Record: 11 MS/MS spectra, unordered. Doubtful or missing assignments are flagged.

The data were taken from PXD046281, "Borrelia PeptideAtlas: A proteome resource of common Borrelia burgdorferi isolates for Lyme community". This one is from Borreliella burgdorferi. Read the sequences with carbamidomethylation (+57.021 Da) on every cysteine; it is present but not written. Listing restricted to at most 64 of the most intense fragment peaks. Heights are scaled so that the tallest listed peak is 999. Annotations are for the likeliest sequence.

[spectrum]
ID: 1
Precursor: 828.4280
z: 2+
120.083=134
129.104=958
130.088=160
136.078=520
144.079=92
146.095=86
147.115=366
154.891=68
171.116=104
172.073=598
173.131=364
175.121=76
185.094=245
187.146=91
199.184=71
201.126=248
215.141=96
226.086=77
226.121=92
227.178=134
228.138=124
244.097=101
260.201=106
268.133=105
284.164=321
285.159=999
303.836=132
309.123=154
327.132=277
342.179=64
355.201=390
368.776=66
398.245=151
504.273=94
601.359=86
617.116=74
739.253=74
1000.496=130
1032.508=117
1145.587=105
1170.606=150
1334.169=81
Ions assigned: none made
Likeliest peptide: no peptide assigned

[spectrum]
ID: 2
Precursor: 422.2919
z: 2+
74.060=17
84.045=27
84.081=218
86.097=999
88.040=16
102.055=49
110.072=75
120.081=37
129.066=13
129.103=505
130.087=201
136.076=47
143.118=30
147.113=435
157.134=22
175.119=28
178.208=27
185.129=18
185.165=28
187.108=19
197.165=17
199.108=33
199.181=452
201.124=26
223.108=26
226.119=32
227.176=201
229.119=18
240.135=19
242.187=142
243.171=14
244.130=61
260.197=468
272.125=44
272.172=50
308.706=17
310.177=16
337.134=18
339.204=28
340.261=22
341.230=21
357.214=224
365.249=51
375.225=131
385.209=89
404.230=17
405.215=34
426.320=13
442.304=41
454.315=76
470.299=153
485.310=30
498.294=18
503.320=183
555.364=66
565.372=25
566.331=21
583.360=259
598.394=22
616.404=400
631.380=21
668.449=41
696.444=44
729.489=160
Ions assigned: 147.113 -> y1 +K, 260.197 -> y2 +L, 375.225 -> y3 +N[Deamidated], 616.404 -> y5 +KL, 308.706 -> y5²⁺, 729.489 -> y6 +I, 365.249 -> y6²⁺, 227.176 -> b2 +LI, 129.103 -> y1-H2O, 130.087 -> y1-NH3, 242.187 -> y2-H2O, 243.171 -> y2-NH3, 357.214 -> y3-H2O, 470.299 -> y4-H2O, 565.372 -> b5-H2O, 199.181 -> a2, 201.124 -> internal LN[Deamidated]-CO, 229.119 -> internal LN[Deamidated], 84.081 -> K-NH3 immonium, 86.097 -> L/I immonium
Likeliest peptide: LIKLN[Deamidated]LK isolated at M+1
Posterior probability: 70%
Runners-up: LILKN[Deamidated]LK isolated at M+1 30%
The order of two neighbouring residues is in doubt.

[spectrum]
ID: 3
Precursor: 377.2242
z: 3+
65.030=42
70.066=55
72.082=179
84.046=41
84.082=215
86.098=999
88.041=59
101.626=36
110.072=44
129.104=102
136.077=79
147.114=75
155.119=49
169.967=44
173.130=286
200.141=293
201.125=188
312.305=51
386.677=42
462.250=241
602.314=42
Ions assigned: none made
Likeliest peptide: unidentified

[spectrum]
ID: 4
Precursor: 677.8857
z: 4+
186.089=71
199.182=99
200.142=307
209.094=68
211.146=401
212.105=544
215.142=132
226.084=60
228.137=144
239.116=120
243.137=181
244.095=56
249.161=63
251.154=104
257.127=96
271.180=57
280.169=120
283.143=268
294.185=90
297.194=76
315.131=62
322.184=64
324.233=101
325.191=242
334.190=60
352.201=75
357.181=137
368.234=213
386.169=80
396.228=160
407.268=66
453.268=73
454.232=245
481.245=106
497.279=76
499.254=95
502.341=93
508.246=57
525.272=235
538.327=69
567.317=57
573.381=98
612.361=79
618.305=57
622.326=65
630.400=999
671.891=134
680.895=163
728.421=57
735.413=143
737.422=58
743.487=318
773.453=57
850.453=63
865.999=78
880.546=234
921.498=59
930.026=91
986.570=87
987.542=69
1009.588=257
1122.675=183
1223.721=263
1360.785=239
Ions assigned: none made
Likeliest peptide: unassigned

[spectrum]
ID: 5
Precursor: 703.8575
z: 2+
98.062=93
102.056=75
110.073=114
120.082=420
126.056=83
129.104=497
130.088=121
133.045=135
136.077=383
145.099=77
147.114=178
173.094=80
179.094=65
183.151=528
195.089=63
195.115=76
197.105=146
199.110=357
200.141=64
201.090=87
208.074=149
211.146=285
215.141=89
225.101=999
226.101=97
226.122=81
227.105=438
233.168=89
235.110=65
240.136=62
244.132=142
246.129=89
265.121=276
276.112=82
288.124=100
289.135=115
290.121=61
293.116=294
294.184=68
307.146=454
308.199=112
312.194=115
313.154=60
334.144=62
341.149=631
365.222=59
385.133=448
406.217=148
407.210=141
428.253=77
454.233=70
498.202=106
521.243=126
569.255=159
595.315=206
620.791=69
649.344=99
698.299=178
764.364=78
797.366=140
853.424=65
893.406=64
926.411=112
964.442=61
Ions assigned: none made
Likeliest peptide: unknown

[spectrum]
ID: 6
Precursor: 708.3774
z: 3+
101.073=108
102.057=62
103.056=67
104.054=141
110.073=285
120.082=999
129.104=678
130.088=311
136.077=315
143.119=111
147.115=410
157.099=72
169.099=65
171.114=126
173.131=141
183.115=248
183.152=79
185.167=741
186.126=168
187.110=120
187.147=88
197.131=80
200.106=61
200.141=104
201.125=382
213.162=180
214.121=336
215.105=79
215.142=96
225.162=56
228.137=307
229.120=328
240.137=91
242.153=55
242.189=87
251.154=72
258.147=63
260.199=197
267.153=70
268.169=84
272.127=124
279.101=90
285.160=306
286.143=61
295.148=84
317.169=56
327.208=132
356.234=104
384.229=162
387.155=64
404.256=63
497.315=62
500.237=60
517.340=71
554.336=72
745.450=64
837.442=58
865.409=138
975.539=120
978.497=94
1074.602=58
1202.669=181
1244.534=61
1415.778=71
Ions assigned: none made
Likeliest peptide: no reliable match

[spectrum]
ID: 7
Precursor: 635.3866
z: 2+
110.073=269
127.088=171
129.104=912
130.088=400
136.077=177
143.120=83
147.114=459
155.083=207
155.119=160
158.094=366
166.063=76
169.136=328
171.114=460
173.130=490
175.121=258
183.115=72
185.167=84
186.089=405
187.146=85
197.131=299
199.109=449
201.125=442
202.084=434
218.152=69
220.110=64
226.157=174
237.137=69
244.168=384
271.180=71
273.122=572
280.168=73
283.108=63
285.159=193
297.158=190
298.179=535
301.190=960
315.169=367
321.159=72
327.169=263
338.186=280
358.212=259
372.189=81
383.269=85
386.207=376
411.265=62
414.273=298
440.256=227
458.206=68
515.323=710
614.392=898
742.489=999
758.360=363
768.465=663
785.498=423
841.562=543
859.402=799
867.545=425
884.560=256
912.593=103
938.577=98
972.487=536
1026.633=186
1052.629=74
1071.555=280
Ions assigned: 147.114 -> y1 +K, 244.168 -> y2 +P, 301.190 -> y3 +G, 414.273 -> y4 +L, 515.323 -> y5 +T, 614.392 -> y6 +V, 742.489 -> y7 +K, 841.562 -> y8 +V, 912.593 -> y9 +A, 1026.633 -> y10 +N, 129.104 -> y1-H2O, 130.088 -> y1-NH3, 226.157 -> y2-H2O, 273.122 -> internal SNA, 285.159 -> internal NAV, 372.189 -> internal SNAV
Likeliest peptide: [Acetyl]-LSNAVKVTLGPK isolated at M+1
Posterior probability: 90%
Runners-up: [Acetyl]-LSN[Deamidated]AVKVTLGPK 5%
Either deamidation, or the instrument picked a heavier isotope.
Monoisotopic mass: 1267.7500 Da
Share of listed intensity explained: 39%
Stretches of unproven order: L1-S2

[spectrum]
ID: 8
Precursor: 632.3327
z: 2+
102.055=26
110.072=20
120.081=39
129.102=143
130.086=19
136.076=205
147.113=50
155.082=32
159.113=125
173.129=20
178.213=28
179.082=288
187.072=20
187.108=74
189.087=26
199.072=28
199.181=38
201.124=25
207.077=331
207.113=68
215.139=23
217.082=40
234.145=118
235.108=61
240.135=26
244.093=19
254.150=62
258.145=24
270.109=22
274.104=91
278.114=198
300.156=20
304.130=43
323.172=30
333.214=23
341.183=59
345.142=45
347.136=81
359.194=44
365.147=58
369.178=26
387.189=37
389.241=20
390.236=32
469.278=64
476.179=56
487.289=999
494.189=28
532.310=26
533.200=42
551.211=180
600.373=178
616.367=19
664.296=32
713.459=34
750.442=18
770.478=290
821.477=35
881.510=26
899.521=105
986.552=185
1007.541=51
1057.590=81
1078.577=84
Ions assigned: 147.113 -> y1 +K, 234.145 -> y2 +S, 333.214 -> y3 +V, 390.236 -> y4 +G, 487.289 -> y5 +P, 600.373 -> y6 +I, 713.459 -> y7 +L, 770.478 -> y8 +G, 899.521 -> y9 +E, 986.552 -> y10 +S, 1057.590 -> y11 +A, 129.102 -> y1-H2O, 130.086 -> y1-NH3, 469.278 -> y5-H2O, 881.510 -> y9-H2O, 155.082 -> internal PG, 159.113 -> internal VS-CO, 187.072 -> internal EG, 187.108 -> internal VS, 189.087 -> internal SE-CO, 199.072 -> internal SE-H2O, 217.082 -> internal SE, 254.150 -> internal PGV, 274.104 -> internal SEG, 300.156 -> internal EGL, 341.183 -> internal PGVS, 345.142 -> internal ASEG, 387.189 -> internal SEGL, 102.055 -> E immonium, 136.076 -> Y immonium
Likeliest peptide: [Acetyl]-YASEGLIPGVSK isolated at M+1
Posterior probability: 90%
Monoisotopic mass: 1261.6554 Da
Share of listed intensity explained: 61%
Stretches of unproven order: none

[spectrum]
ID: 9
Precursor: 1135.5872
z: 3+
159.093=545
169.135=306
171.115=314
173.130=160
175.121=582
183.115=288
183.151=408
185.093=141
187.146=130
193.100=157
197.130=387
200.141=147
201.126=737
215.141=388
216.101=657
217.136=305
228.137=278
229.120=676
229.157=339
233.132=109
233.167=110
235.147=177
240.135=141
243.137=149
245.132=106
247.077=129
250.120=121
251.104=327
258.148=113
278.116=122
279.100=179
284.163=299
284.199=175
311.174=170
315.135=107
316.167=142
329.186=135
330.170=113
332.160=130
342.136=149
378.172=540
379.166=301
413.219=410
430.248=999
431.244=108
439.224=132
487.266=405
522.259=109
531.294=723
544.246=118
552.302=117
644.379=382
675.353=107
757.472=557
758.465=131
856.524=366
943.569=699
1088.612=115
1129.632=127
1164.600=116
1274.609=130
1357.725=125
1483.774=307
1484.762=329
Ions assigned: none made
Likeliest peptide: unidentified

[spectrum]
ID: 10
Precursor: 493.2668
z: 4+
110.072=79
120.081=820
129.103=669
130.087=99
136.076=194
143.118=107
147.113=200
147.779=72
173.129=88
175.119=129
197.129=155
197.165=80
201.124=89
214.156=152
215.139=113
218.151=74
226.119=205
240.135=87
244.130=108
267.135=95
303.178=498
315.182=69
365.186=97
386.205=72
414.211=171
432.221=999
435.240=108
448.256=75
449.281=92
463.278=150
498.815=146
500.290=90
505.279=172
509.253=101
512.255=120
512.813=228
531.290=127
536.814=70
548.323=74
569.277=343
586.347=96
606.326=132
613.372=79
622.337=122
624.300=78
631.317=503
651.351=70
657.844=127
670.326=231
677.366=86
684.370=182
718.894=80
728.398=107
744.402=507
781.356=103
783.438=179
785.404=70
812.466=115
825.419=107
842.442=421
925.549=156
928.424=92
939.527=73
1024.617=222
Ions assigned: 147.113 -> y1 +K, 218.151 -> y2 +A, 365.186 -> y3 +M[Oxidation], 512.255 -> y4 +F, 569.277 -> y5 +G, 670.326 -> y6 +T, 812.466 -> b7, 925.549 -> b8 +L, 463.278 -> b8²⁺, 1024.617 -> b9 +V, 512.813 -> b9²⁺, 586.347 -> b10²⁺ +F, 129.103 -> y1-H2O, 130.087 -> y1-NH3, 201.124 -> y2-NH3, 448.256 -> y4-CH4SO, 505.279 -> y5-CH4SO, 606.326 -> y6-CH4SO, 781.356 -> y7-H2O, 928.424 -> y8-H2O, 120.081 -> F immonium
Likeliest peptide: LKIGRDELVFETGFM[Oxidation]AK
Posterior probability: 99%
Monoisotopic mass: 1969.0343 Da
Share of listed intensity explained: 38%
Stretches of unproven order: L1-E7

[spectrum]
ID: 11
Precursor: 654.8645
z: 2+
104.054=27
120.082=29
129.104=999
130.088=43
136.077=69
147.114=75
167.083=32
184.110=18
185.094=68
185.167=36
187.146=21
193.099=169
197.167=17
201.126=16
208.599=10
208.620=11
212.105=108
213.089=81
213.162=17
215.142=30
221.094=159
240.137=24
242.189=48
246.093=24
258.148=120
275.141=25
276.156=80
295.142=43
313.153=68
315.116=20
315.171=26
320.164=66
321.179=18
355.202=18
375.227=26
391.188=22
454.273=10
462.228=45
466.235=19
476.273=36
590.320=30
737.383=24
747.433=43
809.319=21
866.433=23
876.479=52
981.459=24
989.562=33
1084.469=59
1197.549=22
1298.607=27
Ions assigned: none made
Likeliest peptide: unidentified